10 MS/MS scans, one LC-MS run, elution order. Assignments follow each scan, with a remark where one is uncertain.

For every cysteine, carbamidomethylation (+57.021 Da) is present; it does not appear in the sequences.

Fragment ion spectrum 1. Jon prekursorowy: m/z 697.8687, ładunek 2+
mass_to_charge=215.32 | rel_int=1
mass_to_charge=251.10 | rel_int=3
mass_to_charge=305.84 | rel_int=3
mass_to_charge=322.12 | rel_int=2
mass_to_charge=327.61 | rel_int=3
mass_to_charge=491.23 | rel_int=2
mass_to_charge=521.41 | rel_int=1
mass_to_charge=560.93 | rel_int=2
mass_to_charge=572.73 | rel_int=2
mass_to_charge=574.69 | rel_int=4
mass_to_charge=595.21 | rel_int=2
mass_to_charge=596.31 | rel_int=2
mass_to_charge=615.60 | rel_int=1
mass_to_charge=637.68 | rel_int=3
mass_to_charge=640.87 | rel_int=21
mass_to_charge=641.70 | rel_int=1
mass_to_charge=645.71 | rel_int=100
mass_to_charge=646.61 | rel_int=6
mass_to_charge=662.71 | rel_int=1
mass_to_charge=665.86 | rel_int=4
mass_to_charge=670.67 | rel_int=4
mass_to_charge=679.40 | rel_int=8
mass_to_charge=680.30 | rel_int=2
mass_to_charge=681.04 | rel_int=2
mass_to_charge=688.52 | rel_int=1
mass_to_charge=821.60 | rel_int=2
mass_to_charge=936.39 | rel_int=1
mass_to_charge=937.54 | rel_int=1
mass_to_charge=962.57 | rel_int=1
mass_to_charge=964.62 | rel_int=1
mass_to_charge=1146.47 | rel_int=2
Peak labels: no assignments
Assignment: no confident match

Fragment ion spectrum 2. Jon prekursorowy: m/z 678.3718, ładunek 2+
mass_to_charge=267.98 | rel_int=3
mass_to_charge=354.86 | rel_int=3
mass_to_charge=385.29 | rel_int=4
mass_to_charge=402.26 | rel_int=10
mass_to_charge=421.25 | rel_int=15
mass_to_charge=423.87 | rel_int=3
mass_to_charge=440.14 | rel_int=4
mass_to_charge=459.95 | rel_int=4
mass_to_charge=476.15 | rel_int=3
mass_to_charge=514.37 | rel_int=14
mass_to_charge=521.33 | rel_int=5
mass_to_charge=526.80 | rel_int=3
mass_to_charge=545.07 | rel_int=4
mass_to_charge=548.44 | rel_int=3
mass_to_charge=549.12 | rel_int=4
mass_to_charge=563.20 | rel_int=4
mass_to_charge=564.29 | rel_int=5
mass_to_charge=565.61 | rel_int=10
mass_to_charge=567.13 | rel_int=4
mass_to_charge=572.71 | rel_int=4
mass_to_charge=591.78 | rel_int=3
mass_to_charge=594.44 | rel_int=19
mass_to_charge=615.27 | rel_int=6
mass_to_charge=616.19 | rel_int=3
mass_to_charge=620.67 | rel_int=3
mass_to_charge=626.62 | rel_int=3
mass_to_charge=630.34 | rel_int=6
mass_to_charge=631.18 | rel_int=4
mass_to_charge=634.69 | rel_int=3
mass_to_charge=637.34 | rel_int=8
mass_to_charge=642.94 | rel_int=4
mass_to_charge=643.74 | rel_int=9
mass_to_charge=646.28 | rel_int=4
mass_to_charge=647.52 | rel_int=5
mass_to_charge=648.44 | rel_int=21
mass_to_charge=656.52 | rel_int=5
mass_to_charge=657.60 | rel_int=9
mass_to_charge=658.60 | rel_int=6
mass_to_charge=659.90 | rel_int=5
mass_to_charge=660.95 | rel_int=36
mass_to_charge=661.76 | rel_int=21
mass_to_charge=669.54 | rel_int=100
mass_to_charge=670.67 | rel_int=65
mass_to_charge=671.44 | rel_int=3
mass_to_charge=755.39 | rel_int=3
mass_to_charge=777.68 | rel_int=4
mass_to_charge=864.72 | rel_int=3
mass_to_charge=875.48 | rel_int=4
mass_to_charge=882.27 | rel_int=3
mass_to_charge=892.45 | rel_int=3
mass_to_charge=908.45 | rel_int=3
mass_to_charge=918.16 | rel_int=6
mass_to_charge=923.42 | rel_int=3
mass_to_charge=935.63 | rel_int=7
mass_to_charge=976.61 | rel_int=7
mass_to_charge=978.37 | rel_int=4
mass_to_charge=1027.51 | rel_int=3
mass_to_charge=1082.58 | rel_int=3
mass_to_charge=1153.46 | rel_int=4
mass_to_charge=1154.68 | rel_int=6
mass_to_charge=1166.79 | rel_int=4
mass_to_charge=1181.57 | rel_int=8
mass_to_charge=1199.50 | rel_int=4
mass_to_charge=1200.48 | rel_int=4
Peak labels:
| m/z | ion |
|---|---|
| 421.25 | y3 +FVR |
| 637.34 | y5 +SE |
| 892.45 | y7 +VR |
| 565.61 | y9++ +HT |
| 594.44 | y10++ +G |
| 563.20 | b6 |
| 935.63 | b9 +RSE |
| 1082.58 | b10 +F |
| 1181.57 | b11 +V |
| 875.48 | y7-NH3 |
| 976.61 | y8-NH3 |
| 669.54 | p-H2O++ |
Assignment: APGHTVRSEFVR
Confidence in the match: firm, 98%
Not ruled out: none
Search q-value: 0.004

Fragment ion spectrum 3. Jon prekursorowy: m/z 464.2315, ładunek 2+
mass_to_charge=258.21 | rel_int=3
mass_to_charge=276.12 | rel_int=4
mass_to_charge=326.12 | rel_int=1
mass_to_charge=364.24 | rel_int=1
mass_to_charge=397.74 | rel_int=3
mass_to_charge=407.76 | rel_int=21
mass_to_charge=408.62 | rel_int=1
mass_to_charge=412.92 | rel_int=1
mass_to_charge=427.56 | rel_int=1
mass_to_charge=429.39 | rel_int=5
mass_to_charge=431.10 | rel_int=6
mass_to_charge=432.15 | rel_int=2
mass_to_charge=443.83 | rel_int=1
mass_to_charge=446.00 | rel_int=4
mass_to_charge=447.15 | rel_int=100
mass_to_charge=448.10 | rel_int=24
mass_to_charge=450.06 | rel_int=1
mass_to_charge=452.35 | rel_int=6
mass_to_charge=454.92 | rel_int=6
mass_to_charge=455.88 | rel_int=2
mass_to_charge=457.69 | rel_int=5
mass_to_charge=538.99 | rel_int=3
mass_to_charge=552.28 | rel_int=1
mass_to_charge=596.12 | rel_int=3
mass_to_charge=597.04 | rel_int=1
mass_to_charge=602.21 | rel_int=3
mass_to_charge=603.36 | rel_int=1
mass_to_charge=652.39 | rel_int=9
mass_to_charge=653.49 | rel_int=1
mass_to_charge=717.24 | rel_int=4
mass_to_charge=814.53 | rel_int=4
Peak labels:
| m/z | ion |
|---|---|
| 276.12 | y2 +EK |
| 602.21 | y5 +PND |
| 717.24 | y6 +D |
| 407.76 | y7++ +P |
| 326.12 | b3 +IPD |
| 652.39 | b6 +PND |
| 258.21 | y2-H2O |
| 603.36 | y5 iso1 |
| 653.49 | b6 iso1 |
Assignment: IPDPNDEK
Confidence in the match: fair, 75%
Not ruled out: none of these [speculative, 25%]

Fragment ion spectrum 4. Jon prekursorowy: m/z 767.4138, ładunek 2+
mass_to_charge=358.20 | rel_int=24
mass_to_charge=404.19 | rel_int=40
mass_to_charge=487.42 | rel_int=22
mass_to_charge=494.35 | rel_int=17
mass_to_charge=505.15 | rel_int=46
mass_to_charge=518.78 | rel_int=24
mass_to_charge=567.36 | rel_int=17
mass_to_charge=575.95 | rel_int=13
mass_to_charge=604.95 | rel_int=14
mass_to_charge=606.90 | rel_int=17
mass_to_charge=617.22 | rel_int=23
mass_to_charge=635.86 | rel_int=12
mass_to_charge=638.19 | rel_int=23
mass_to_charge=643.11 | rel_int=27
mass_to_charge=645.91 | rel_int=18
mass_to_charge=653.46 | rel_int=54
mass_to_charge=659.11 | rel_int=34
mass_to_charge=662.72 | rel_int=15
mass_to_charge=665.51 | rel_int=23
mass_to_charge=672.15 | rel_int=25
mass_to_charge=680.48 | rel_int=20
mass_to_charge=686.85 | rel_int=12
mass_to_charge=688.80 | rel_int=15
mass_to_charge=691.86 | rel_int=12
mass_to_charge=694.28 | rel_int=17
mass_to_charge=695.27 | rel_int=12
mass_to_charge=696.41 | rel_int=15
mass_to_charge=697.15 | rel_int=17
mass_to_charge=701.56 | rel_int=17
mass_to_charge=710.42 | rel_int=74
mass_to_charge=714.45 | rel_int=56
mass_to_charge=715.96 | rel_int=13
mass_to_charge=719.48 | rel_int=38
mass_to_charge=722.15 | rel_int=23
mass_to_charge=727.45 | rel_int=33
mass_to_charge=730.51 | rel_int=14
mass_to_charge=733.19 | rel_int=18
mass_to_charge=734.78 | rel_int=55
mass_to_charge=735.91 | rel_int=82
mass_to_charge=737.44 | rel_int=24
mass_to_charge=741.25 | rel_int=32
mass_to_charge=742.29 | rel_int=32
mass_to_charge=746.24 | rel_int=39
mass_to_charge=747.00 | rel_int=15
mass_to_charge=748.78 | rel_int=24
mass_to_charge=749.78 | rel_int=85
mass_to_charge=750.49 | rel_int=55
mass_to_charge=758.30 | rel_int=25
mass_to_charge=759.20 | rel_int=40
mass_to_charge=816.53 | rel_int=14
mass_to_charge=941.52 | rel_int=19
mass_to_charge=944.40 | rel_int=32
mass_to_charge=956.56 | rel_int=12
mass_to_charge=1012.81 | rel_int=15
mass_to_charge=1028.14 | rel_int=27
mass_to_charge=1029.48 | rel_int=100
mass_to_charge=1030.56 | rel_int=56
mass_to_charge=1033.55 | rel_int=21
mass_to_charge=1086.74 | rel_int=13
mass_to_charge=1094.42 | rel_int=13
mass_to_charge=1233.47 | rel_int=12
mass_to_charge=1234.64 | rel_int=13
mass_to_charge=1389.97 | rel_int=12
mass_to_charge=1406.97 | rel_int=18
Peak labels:
| m/z | ion |
|---|---|
| 404.19 | y4 |
| 505.15 | y5 +T |
| 733.19 | y7 +LD |
| 1033.55 | y10 +RGS |
| 1233.47 | y12 +TV |
| 617.22 | y12++ |
| 714.45 | b6 |
| 1029.48 | b9 +SLD |
| 696.41 | b6-H2O |
| 697.15 | b6-NH3 |
| 758.30 | p-H2O++ |
| 759.20 | p-NH3++ |
| 1030.56 | b9 iso1 |
Assignment: YHTVRGSLDTTGVK
Confidence in the match: tentative, 45%
Not ruled out: none of these [tentative, 55%]

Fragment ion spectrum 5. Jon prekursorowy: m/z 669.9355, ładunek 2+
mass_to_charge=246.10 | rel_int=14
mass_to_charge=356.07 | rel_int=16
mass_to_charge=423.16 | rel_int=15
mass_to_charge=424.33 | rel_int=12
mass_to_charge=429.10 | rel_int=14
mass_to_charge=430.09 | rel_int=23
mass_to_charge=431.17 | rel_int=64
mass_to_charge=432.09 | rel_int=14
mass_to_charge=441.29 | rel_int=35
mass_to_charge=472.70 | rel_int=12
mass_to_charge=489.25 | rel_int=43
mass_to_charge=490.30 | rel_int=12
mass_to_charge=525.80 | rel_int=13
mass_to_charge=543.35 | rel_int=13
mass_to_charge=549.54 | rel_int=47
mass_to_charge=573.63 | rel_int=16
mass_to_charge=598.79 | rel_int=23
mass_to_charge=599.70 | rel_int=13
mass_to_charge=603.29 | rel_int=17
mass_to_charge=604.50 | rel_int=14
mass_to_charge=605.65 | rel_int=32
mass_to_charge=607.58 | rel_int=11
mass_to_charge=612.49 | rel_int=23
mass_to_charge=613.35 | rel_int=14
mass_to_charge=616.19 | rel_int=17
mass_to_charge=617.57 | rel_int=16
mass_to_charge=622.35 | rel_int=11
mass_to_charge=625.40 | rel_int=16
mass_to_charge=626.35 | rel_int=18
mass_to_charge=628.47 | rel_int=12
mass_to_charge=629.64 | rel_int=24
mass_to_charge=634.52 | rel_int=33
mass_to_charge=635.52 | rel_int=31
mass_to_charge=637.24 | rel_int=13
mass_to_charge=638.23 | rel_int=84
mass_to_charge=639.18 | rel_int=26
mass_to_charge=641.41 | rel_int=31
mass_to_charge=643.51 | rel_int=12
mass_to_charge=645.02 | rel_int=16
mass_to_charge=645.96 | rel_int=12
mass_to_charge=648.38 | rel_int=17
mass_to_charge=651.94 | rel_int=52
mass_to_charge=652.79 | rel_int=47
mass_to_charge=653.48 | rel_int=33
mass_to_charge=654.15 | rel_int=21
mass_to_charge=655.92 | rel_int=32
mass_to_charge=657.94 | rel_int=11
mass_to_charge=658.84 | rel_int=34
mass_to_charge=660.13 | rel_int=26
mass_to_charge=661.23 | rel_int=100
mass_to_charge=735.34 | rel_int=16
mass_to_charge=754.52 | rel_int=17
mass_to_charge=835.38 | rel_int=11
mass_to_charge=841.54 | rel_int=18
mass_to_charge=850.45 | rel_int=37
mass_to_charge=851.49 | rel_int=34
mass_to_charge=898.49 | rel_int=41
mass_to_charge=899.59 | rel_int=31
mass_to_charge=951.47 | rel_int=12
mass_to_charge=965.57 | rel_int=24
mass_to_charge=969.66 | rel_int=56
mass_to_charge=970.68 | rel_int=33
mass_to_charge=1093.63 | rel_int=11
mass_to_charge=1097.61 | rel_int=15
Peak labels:
| m/z | ion |
|---|---|
| 246.10 | y2 +VK |
| 754.52 | y7 |
| 841.54 | y8 +S |
| 898.49 | y9 +G |
| 969.66 | y10 +A |
| 1097.61 | y11 +K |
| 549.54 | y11++ |
| 634.52 | y13++ +AV |
| 441.29 | b5 |
| 965.57 | b11 |
| 1093.63 | b12 +K |
| 423.16 | b5-H2O |
| 835.38 | b10-NH3 |
| 661.23 | p-H2O++ |
| 970.68 | y10 iso1 |
Assignment: AAVKAGSPLGLKVK
Confidence in the match: firm, 99%
Not ruled out: none
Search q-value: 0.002

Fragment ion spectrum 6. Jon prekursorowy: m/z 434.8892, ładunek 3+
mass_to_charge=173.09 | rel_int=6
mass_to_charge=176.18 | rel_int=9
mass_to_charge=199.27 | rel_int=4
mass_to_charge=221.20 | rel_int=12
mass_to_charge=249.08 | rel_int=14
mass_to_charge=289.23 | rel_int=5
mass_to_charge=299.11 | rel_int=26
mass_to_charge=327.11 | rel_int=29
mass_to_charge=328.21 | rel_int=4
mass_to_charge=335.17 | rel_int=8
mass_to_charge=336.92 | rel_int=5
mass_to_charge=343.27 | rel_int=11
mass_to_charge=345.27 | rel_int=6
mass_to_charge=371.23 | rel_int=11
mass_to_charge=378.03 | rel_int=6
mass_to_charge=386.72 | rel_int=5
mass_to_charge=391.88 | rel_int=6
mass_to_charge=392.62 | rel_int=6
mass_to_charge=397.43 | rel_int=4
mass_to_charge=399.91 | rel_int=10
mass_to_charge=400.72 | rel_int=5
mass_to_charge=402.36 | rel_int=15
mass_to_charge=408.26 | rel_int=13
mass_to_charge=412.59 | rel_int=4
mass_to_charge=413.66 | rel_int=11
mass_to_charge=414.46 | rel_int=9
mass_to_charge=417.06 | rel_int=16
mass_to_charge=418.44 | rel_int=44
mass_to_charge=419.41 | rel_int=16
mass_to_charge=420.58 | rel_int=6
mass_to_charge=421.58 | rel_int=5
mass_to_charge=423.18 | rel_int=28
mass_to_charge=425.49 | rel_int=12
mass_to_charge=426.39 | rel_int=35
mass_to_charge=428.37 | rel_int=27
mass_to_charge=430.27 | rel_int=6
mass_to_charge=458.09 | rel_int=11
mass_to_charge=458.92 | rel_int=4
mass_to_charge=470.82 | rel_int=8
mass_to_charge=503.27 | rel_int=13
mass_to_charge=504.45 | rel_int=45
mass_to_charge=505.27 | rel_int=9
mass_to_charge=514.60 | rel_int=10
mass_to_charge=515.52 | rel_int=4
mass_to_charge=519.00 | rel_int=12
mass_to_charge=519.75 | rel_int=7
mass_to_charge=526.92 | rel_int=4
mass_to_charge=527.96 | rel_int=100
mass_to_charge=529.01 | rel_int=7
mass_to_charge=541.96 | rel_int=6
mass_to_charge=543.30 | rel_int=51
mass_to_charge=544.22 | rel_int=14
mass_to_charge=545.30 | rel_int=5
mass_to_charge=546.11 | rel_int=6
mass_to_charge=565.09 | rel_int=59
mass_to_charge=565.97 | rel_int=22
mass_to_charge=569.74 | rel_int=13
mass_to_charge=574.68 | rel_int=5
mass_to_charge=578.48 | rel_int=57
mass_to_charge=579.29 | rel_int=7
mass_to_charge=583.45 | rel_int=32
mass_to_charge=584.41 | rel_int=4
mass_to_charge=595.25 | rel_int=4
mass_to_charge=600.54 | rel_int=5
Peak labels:
| m/z | ion |
|---|---|
| 289.23 | y2 +NR |
| 402.36 | y3 +L |
| 503.27 | y4 +T |
| 413.66 | y6++ +HW |
| 527.96 | y8++ +NN |
| 578.48 | y9++ +T |
| 249.08 | b2 +FT |
| 565.09 | b9++ |
| 221.20 | a2 |
| 335.17 | a3 |
Assignment: FTNNHWTLNR
Confidence in the match: firm, 99%
Not ruled out: none
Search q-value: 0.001

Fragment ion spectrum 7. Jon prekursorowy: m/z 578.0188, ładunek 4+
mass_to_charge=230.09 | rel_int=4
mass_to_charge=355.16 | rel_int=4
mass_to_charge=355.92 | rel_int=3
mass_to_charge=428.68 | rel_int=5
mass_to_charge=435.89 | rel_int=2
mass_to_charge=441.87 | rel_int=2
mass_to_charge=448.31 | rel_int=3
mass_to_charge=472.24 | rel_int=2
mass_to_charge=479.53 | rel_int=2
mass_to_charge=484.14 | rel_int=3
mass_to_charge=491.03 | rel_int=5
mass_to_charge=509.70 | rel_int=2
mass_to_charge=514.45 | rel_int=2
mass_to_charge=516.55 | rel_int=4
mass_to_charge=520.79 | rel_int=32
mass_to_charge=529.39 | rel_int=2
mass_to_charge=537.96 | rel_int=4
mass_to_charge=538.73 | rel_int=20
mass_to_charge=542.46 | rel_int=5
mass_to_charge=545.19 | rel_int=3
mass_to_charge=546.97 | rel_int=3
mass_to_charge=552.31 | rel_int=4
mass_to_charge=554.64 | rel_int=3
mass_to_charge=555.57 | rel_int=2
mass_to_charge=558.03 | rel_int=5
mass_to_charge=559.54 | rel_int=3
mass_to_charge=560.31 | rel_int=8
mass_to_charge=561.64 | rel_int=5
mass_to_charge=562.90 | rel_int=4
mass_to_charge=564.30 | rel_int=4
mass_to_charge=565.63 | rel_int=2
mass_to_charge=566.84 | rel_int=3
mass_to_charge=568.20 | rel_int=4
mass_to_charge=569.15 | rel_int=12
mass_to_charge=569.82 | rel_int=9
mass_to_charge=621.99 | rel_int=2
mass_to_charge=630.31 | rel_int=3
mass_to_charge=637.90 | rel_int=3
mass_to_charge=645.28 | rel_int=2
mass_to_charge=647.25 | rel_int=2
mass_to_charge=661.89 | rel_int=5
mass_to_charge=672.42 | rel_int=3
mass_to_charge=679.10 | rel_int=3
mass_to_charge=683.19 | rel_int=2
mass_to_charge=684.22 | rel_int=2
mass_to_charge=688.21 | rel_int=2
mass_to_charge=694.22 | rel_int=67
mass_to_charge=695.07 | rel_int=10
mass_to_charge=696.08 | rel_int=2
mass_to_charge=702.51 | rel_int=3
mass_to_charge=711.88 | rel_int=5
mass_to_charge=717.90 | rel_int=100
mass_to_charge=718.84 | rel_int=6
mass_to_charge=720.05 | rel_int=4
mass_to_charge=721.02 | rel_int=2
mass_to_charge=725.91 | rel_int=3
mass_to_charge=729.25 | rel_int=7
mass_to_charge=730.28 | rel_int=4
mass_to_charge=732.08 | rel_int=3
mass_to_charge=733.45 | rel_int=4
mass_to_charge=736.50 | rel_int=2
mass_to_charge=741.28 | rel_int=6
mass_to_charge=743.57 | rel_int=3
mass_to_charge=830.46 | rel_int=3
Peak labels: no assignments
Assignment: unidentified

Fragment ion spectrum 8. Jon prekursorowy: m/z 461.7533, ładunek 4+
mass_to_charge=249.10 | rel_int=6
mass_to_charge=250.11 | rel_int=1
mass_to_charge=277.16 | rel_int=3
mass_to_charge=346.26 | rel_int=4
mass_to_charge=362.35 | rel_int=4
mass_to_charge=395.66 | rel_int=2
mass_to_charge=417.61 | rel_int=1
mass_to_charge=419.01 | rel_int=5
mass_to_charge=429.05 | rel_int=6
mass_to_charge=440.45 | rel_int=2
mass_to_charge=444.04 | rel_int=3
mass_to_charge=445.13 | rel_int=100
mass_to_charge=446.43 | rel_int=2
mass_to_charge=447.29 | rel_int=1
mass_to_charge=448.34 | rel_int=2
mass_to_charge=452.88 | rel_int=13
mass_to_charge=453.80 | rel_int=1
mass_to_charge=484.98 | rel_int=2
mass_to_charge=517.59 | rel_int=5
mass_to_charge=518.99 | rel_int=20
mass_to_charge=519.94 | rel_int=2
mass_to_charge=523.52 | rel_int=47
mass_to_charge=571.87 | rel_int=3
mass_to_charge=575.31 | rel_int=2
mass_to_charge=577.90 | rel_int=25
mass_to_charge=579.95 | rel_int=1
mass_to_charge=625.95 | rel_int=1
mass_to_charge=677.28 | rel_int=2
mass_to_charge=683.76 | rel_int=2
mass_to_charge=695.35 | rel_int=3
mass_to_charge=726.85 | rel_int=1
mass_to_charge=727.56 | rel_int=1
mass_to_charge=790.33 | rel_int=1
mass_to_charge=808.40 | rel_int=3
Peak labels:
| m/z | ion |
|---|---|
| 362.35 | y6++ |
| 419.01 | y7++ +L |
| 518.99 | y9++ +LS |
| 523.52 | y14+++ |
| 577.90 | y15+++ +Y |
| 277.16 | b2 +IY |
| 695.35 | b6 |
| 808.40 | b7 +I |
| 249.10 | a2 |
Assignment: IYDSDTILSLGHTPRR
Confidence in the match: fair, 75%
Not ruled out: IYDSDTILSIGHTPRR [speculative, 20%]
The sequence fits with Ile and with Leu.

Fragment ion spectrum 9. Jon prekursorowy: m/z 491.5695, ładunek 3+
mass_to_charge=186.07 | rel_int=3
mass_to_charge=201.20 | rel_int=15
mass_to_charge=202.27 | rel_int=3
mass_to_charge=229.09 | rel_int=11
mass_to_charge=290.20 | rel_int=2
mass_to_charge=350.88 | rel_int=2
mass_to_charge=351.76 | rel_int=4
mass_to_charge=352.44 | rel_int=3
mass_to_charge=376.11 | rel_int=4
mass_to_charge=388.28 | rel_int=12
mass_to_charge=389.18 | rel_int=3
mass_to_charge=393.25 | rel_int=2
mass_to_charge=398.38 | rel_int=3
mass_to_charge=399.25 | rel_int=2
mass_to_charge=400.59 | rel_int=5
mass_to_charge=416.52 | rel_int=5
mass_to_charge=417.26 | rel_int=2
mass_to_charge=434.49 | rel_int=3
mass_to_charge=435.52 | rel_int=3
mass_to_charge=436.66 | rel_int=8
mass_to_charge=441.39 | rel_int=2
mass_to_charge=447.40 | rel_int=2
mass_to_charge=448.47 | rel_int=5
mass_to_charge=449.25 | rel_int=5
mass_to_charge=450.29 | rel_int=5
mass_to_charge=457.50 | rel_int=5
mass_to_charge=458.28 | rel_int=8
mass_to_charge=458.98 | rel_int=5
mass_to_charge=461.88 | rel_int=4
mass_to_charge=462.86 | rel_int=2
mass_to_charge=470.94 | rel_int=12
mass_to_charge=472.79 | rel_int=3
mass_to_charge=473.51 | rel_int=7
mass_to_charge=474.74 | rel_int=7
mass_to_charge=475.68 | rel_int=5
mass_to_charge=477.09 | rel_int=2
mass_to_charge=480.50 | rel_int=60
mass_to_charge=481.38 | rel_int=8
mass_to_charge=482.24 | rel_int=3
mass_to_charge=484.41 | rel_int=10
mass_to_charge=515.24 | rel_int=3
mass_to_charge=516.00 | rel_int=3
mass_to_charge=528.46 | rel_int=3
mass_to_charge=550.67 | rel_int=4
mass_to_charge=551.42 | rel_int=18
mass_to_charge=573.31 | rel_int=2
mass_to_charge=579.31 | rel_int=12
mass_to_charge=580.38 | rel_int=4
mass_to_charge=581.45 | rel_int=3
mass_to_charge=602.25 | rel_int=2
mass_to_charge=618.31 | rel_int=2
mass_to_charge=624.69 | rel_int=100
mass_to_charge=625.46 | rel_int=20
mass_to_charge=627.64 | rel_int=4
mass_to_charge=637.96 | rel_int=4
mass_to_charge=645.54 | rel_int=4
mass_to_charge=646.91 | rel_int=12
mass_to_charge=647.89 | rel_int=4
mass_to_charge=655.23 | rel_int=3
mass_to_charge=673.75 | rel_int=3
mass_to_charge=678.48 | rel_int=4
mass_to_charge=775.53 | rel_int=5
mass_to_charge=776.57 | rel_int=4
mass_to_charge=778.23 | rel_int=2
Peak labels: no assignments
Assignment: no reliable match

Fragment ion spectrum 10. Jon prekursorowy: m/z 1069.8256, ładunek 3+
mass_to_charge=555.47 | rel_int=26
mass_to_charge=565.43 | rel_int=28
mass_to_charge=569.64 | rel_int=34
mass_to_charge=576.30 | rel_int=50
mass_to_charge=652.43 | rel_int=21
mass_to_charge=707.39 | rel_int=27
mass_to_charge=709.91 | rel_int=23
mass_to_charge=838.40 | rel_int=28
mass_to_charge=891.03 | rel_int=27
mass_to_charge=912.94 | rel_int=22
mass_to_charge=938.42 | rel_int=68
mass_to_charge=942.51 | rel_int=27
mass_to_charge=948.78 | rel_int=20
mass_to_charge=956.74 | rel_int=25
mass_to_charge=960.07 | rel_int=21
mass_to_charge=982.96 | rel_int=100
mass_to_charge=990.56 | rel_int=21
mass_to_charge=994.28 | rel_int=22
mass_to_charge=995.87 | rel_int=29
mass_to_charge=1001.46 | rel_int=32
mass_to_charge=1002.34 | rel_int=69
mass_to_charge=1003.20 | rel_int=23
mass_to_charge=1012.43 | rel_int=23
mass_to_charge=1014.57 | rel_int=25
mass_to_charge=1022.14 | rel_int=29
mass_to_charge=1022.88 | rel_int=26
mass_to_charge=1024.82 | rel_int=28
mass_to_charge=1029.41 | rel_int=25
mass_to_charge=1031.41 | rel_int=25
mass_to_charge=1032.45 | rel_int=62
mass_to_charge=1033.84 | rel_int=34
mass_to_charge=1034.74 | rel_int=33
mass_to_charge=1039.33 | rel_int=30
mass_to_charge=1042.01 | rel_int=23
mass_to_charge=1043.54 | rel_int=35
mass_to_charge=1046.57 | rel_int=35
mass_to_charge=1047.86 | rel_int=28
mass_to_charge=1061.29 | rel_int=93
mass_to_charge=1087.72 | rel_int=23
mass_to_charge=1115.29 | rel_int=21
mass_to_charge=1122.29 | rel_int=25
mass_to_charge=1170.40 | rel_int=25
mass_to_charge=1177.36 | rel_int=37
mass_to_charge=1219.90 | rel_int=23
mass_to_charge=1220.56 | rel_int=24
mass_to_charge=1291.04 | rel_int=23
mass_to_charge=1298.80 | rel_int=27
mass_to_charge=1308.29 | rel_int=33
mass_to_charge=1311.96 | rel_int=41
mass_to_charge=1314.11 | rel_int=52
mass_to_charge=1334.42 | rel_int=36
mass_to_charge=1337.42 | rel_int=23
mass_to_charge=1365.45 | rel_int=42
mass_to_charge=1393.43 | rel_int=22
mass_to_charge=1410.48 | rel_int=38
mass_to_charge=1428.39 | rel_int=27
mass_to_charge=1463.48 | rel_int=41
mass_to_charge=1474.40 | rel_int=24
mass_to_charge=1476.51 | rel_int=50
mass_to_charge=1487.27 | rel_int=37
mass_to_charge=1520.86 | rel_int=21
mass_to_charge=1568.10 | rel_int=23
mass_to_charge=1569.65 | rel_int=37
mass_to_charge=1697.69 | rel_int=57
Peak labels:
| m/z | ion |
|---|---|
| 576.30 | y6 |
| 707.39 | y7 +M |
| 838.40 | y8 +M |
| 1001.46 | y9 +Y |
| 912.94 | y16++ |
| 1177.36 | y21++ |
| 1311.96 | y23++ +RN |
| 938.42 | b16++ |
Assignment: EKVIDRNGNEVEQESFNSMYMMADSGAR
Confidence in the match: good, 90%
Not ruled out: none
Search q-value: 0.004

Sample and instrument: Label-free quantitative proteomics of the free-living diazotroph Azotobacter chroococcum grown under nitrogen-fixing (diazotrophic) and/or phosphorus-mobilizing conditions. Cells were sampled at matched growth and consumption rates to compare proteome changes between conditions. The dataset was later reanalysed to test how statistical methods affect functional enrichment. Enzymatic digestion was performed using trypsin. The peptide ions were fragmented by CID; the mass spectrometer was Orbitrap Fusion. Fragment masses are of low resolution, good to about 0.5 m/z.